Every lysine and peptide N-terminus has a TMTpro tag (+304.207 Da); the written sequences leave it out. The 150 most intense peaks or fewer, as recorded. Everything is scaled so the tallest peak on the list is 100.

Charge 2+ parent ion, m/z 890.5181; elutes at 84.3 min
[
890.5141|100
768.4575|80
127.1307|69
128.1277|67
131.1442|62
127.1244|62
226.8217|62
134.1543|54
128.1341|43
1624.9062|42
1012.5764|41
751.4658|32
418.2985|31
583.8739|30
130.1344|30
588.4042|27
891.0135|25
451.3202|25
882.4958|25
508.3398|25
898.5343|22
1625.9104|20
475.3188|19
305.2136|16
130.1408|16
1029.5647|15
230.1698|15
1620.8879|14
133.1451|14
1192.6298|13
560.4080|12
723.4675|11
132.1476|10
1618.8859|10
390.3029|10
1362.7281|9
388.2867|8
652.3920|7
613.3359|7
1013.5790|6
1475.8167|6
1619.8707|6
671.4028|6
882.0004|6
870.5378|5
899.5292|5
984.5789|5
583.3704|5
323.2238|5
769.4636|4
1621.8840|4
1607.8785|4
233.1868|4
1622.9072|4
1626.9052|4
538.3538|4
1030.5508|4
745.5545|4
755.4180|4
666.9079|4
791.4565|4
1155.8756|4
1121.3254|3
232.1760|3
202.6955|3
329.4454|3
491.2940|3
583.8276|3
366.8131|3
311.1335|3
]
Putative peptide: LGLYFNPYGK
Estimated probability: 0.99
Monoisotopic mass: 1779.0216 Da | Mass error: +0.0 ppm | Explained intensity: 76% | Bond coverage: 9 of 9 | Order not fixed by the main ion series: none
Peak identities: 127.1244 reporter ion, 127.1307 reporter ion, 128.1277 reporter ion, 128.1341 reporter ion, 130.1344 reporter ion, 130.1408 reporter ion, 131.1442 reporter ion, 132.1476 reporter ion, 133.1451 reporter ion, 134.1543 reporter ion, 305.2136 tag ion, 390.3029 a1, 418.2985 b1, 451.3202 y1, 475.3188 b2, 508.3398 y2, 560.4080 a3, 588.4042 b3, 671.4028 y3, 723.4675 a4, 751.4658 b4, 768.4575 y4, 769.4636 y4 iso1, 870.5378 a5, 882.0004 p-NH3^2+, 882.4958 y5, 890.5141 p^2+, 891.0135 p^2+ iso1, 898.5343 b5, 984.5789 a6, 1012.5764 b6, 1013.5790 b6 iso1, 1029.5647 y6, 1192.6298 y7, 1362.7281 y9

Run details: Protein digestion was performed with trypsin. The instrument used was Orbitrap Fusion Lumos.